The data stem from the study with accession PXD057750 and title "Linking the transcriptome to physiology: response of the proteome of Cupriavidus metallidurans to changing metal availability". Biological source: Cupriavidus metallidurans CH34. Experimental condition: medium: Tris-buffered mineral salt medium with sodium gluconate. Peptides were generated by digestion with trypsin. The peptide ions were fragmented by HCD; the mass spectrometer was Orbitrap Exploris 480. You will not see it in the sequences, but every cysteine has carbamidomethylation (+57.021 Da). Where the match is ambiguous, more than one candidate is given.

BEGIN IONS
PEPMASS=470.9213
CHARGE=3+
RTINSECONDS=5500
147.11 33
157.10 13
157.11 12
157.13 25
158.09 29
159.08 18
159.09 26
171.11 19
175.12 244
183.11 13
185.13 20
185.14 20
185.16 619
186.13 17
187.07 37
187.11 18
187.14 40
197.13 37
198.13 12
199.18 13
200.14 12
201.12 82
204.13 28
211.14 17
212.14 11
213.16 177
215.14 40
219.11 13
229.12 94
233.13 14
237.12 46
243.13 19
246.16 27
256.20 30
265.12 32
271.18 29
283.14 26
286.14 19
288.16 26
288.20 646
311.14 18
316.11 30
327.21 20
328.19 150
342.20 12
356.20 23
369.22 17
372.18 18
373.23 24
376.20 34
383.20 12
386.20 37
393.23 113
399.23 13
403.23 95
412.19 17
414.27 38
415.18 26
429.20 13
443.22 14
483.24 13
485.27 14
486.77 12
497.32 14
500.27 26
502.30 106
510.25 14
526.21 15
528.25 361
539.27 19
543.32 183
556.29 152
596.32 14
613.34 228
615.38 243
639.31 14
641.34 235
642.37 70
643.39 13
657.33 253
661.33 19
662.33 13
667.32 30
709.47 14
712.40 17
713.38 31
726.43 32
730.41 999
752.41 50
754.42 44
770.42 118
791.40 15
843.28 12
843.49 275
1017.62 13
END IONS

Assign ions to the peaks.
  157.11 y1-H2O
  158.09 y1-NH3
  175.12 y1
  246.16 y2
  286.14 internal-DGI
  356.20 b4
  376.20 y3-NH3
  393.23 y3
  412.19 internal-TYF
  510.25 b6-H2O
  528.25 b6
  556.29 y4
  613.34 a7
  641.34 b7
  657.33 y5
  726.43 a8
  752.41 y6-H2O
  754.42 b8
  770.42 y6

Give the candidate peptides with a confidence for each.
{"RAGADGILTYFAR": "99%"}
Probable co-eluting peptide: VLDLVDLR [z=2] - b2 213.16, y2 288.20, b3 328.19, y3 403.23, y4 502.30, y5 615.38, y6 730.41, y7 843.49